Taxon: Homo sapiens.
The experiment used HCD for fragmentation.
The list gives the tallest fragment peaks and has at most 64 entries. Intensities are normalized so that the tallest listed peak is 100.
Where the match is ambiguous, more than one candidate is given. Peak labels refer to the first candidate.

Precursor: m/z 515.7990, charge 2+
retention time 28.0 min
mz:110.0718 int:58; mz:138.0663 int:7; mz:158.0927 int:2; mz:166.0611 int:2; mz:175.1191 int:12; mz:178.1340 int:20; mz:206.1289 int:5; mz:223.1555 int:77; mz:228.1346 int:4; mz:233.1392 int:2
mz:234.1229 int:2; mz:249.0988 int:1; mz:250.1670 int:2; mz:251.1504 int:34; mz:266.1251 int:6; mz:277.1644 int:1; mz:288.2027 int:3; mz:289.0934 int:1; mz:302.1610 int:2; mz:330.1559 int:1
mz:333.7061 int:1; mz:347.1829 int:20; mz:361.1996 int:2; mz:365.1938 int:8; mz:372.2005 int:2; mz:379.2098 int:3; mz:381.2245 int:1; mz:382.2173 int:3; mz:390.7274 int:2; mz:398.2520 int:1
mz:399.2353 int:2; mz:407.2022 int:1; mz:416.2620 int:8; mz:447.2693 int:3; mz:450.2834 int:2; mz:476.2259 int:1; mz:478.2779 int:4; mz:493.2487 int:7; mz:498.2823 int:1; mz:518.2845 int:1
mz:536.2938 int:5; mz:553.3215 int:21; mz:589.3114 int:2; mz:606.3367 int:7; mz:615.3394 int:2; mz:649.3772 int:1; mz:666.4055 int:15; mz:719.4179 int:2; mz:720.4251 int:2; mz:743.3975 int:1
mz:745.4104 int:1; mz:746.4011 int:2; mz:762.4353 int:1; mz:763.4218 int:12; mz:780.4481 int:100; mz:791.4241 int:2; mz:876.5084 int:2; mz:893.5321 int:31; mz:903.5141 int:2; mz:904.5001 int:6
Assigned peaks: y1 (175.1191), y2 (288.2027), y3 (416.2620), y4 (553.3215), y4(2+) (277.1644), y5 (666.4055), y5(2+) (333.7061), y6 (780.4481), y6(2+) (390.7274), y7 (893.5321), y7(2+) (447.2693), b2 (251.1504), b3 (365.1938), b4 (478.2779), b5 (615.3394), b6 (743.3975), b6(2+) (372.2005), y1-NH3 (158.0927), y3-H2O (398.2520), y3-NH3 (399.2353), y4-NH3 (536.2938), y5-NH3 (649.3772), y6-NH3 (763.4218), y6-NH3(2+) (382.2173), y7-NH3 (876.5084), b2-H2O (233.1392), b3-H2O (347.1829), a2 (223.1555), a4 (450.2834), internal IN (228.1346), internal HQ (266.1251), internal IHQ (379.2098), internal NIHQ (493.2487), imm(H) (110.0718)
Candidate sequences:
1. HINIHQLR, probability 0.99
Modifications: none
Elemental formula: C45H75N17O11
Error: +0.2 ppm
Source protein: Hematopoietic lineage cell-specific protein (HCLS1, P14317)
Protein positions: 51-58
Protein's organism: Homo sapiens
Observed mass: 1029.583 Da